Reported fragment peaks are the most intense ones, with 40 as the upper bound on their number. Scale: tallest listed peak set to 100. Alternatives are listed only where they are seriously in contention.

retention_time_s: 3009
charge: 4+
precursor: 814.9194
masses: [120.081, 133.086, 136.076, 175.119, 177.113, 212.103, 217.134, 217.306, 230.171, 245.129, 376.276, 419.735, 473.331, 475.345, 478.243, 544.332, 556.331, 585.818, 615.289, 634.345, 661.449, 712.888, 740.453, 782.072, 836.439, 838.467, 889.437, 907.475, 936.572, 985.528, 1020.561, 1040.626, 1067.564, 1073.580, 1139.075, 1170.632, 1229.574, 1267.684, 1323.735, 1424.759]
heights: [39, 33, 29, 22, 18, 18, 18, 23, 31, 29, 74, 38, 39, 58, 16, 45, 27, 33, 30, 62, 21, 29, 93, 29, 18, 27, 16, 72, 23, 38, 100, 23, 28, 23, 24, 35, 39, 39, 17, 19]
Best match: (tmt)-NSLPVPVLETYNSC(cam)DAPPPLNNLSPYR, 90%
Modified residues: a TMT 6/10/11-plex tag on the N-terminus and carbamidomethylation on C14; Chemical formula: C142[13C]4H227N36[15N]O45S; Mass error: +1.5 ppm; Explained intensity: 31%; Backbone bonds with an ion: 7 of 26; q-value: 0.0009; From protein: Wiskott-Aldrich syndrome protein family member (Wasf2, Q5FWU0); Location: 114-140; Neutral mass: 3255.648 Da; Order not fixed by the main ion series: N1-L3, P4-V5, P6-V7, L8-A16, P19-Y26
Explained peaks: y1 = 175.119 | y9 = 1073.580 | y10 = 1170.632 | y10 2+ = 585.818 | y11 = 1267.684 | y11 2+ = 634.345 | b3 = 544.332 | b5 = 740.453 | b7 = 936.572 | Y immonium = 136.076 | tag ion = 230.171

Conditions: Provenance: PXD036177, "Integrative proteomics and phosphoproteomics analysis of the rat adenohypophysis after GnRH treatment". Derived from Rattus norvegicus. The study asks how gonadotropin-releasing hormone (GnRH) stimulation changes protein abundance and protein phosphorylation in the rat adenohypophysis, in relation to FSH synthesis and secretion. Male rats received a GnRH analog (gonadorelin) or served as negative controls, three pooled replicates per group. Samples were TMT-labelled, combined, fractionated by high-pH HPLC and analysed for the proteome and an IMAC-enriched phosphoproteome. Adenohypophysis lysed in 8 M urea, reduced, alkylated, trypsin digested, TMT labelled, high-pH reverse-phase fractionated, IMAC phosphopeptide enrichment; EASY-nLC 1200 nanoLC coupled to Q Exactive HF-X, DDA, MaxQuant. Conditions of this sample: material: adenohypophysis; multiplexed conditions: negative control and GnRH (gonadorelin) treated. Digestion of the proteins employed trypsin. For these spectra the fragmentation method was HCD.